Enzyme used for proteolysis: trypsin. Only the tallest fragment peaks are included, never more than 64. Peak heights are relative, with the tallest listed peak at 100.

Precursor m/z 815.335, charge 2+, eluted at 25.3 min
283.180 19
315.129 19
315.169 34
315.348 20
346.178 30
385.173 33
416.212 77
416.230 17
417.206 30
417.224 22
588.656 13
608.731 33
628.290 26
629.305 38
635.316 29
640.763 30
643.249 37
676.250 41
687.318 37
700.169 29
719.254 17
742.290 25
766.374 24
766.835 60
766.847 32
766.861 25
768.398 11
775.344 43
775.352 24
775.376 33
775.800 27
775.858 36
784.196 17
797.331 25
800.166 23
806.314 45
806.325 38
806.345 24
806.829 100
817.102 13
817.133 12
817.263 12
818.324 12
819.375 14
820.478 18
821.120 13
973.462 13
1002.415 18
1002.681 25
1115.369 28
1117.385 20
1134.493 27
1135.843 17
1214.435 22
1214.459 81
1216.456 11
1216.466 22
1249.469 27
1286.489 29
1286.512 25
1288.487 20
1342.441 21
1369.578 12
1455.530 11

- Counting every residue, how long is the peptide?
  The peptide has 12 residues.

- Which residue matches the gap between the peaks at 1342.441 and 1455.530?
  The residue matching the gap of 113.089 is leucine or isoleucine (L/I), residue mass 113.084.

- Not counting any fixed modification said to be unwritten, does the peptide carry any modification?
  Yes, namely phosphorylation on Y7 and phosphorylation on Y8.

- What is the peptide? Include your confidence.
  KSEAPDY[Phospho]Y[Phospho]EVIR
Posterior probability: 0.99

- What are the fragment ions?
  1117.39 [y7] | 1214.46 [y8] | 643.25 [y9(2+)] | 416.21 [b4] | 628.29 [b6] | 1342.44 [b10] | 1455.53 [b11] | 742.29 [y11-H2O(2+)] | 719.25 [b11-H2O(2+)] | 806.33 [precursor-H2O(2+)] | 806.83 [precursor-NH3(2+)]

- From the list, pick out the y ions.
  y7, y8 and y9.

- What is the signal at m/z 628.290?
  m/z 628.290 is identified as b6, representing the first 6 residues (KSEAPD), charge 1+.